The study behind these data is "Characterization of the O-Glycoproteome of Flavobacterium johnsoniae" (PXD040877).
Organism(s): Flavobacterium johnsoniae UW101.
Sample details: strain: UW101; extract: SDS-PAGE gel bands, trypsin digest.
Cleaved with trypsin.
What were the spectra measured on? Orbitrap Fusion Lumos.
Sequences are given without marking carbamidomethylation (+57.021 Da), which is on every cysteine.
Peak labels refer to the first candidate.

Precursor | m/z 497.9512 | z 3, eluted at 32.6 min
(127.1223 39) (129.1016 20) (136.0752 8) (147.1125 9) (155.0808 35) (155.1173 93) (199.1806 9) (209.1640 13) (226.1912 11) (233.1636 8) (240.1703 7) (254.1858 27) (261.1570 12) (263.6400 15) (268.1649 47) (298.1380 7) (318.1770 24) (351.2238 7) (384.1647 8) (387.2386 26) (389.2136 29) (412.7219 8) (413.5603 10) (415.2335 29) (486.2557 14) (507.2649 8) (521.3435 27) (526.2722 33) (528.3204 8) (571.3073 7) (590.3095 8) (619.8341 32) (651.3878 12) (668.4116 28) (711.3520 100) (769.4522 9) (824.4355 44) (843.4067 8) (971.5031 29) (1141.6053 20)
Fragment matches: 147.1125 y1, 261.1570 y3, 318.1770 y4, 389.2136 y5, 526.2722 y6, 263.6400 y6++, 711.3520 y8, 824.4355 y9, 412.7219 y9++, 971.5031 y10, 486.2557 y10++, 1141.6053 y12, 571.3073 y12++, 619.8341 y13++, 413.5603 y13+++, 155.1173 b1, 254.1858 b2, 521.3435 b5, 668.4116 b6, 129.1016 y1-H2O, 651.3878 b6-NH3, 127.1223 a1, 226.1912 a2, 155.0808 int PG, 268.1649 int PGL, 415.2335 int PGLF, 528.3204 int PGLFI
Potential peptides:
1. (+26)-KVPGLFIGQHAGGGK (confidence 90%)
Mods: an acetaldehyde adduct on the N-terminus; Monoisotopic mass: 1490.8358 Da; Mass error: -2.7 ppm; Cleavages seen: 11 of 14; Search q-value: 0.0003; From protein: TonB-dependent receptor (Fjoh_3901, A5FD15); Position in protein: 131-145; Species: Flavobacterium johnsoniae; Order not shown by the fragments: G4-L5, G8-Q9